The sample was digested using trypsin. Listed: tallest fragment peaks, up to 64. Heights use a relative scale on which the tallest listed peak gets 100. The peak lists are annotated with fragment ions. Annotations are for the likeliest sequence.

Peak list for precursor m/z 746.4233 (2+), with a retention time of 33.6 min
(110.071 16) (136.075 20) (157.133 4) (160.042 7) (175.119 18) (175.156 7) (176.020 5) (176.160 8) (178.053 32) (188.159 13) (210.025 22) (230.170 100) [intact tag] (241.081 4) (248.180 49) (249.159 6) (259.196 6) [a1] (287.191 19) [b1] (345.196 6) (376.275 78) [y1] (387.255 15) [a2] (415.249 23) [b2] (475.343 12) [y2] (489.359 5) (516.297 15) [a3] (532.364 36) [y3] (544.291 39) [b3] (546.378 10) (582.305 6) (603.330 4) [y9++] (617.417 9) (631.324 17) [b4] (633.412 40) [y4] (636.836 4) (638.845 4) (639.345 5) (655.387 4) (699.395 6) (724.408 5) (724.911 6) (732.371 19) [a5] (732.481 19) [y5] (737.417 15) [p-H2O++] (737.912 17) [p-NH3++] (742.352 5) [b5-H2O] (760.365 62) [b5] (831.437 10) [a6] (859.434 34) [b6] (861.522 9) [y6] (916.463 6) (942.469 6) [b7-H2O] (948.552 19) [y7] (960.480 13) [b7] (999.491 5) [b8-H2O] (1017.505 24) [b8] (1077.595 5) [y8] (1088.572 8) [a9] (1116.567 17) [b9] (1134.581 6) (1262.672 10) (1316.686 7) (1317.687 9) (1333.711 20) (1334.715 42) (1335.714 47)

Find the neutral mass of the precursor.
The neutral mass is 1490.832 Da, from (m/z − 1.00728) × 2.

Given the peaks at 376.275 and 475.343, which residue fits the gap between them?
The distance between the peaks is 99.068, which fits the residue mass of valine (V), 99.068.

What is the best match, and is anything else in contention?
1) [TMT6plex]-GQESEVTGVK[TMT6plex]	firm, 99%